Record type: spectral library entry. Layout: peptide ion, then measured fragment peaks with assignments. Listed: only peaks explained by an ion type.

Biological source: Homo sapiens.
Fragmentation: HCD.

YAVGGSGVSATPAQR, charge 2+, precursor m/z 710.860
136.076 <228> (imm(Y))
159.076 <22> (int(SA))
175.119 <87> (y1)
207.112 <334> (a2)
214.118 <22> (int(VGG))
235.107 <770> (b2)
244.129 <18> (int(SGV))
259.104 <22> (int(GGSG))
301.152 <18> (int(VGGS))
334.175 <57> (b3)
391.196 <29> (b4)
454.239 <67> (y4-17)
471.267 <503> (y4)
507.253 <22> (y11-17^2)
535.268 <21> (y12-18^2)
572.315 <267> (y5)
574.262 <54> (b7-18)
584.806 <27> (y13-18^2)
593.813 <70> (y13^2)
643.351 <305> (y6)
673.331 <47> (b8-18)
730.382 <1000> (y7)
829.451 <175> (y8)
886.470 <395> (y9)
973.508 <201> (y10)
1030.523 <282> (y11)
1069.530 <32> (y12-18)
1087.548 <909> (y12)
Match confidence: very strong